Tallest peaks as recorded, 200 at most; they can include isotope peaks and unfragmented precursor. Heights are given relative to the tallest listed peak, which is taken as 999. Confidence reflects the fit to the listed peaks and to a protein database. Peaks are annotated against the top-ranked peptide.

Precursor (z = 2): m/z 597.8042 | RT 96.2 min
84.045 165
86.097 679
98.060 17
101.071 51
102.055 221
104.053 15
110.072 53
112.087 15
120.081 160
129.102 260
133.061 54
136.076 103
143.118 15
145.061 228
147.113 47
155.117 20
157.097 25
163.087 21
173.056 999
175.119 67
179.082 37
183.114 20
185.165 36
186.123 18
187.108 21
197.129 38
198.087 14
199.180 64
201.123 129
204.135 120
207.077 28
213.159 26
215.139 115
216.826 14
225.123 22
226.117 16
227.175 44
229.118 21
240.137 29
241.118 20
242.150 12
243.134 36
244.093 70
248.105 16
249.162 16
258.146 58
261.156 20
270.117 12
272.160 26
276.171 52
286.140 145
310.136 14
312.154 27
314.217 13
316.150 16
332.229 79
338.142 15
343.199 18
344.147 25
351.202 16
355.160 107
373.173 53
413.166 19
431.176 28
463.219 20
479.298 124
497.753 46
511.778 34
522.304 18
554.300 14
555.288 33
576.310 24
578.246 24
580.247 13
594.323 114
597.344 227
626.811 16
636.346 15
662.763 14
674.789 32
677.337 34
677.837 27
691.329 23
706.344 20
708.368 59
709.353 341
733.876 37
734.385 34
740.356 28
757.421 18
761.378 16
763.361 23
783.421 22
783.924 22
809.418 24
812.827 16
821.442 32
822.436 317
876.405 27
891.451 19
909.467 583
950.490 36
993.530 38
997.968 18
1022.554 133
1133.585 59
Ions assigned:
84.045,imm E-H2O
86.097,imm L/I
102.055,imm E
120.081,imm F
129.102,y1-H2O
145.061,a1
147.113,y1
173.056,b1
183.114,int. LS-H2O
186.123,y2-H2O
187.108,y2-NH3
201.123,int. LS
204.135,y2
229.118,int. LD
258.146,a2
276.171,int. FK
286.140,b2
314.217,y3-H2O
316.150,int. SLD
332.229,y3
344.147,int. LDD
355.160,b3-H2O
373.173,b3
431.176,int. SLDD
479.298,y4
511.778,y9²⁺
576.310,y5-H2O
594.323,y5
709.353,y6
822.436,y7
891.451,y8-H2O
909.467,y8
1022.554,y9
Rank 1: [Carbamyl]-ELSLDDFKGK
Estimated confidence: 0.90
Calculated mass: 1193.5928 Da
Share of listed intensity explained: 69%
Bonds covered: 9 of 9
Protein match: Thioredoxin-dependent peroxide reductase, mitochondrial (Prdx3, Q9Z0V6)
Observed mass: 1193.594 Da
Order taken from the database: none

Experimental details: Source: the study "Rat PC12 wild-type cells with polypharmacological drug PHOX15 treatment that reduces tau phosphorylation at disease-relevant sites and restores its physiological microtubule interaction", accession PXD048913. The sample derives from Rattus norvegicus. The protease used was trypsin. The instrument in this experiment was Q Exactive.